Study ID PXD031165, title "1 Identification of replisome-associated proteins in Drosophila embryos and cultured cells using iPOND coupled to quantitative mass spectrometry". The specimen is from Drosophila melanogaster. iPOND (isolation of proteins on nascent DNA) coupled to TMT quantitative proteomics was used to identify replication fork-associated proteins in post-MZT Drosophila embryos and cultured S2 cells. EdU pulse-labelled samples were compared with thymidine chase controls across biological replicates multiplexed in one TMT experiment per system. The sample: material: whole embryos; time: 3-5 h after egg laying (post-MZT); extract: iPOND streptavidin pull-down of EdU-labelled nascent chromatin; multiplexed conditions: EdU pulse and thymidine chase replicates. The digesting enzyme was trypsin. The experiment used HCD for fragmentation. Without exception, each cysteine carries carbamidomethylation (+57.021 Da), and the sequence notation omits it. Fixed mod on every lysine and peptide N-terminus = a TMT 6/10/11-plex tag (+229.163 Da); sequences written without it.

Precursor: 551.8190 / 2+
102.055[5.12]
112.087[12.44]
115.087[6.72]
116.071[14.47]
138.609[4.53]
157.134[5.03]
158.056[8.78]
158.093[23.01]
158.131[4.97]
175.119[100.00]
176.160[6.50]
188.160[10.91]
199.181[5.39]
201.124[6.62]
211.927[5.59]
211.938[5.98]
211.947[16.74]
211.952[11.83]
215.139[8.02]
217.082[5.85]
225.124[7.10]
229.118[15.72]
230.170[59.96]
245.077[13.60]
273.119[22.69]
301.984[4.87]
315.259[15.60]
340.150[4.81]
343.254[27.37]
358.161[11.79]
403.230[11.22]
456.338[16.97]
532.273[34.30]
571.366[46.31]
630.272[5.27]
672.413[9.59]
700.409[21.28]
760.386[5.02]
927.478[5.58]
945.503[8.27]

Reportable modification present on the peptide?
None.

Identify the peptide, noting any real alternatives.
LIDELDR
Est. probability: 95%

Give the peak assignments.
y(1) (175.119), cleaved tag (230.170), b(3) (571.366), y(4) (532.273), b(1) (343.254), y(1)-NH3 (158.093), y(2)-NH3 (273.119), b(4) (700.409), b(2) (456.338), ID internal (229.118), a(1) (315.259), DE internal (245.077), immonium R-NH3 (112.087), IDE internal (358.161), y(3) (403.230), a(4) (672.413), ID-CO internal (201.124), DE-CO internal (217.082), y(5)-NH3 (630.272), immonium E (102.055), y(6) (760.386), IDE-H2O internal (340.150)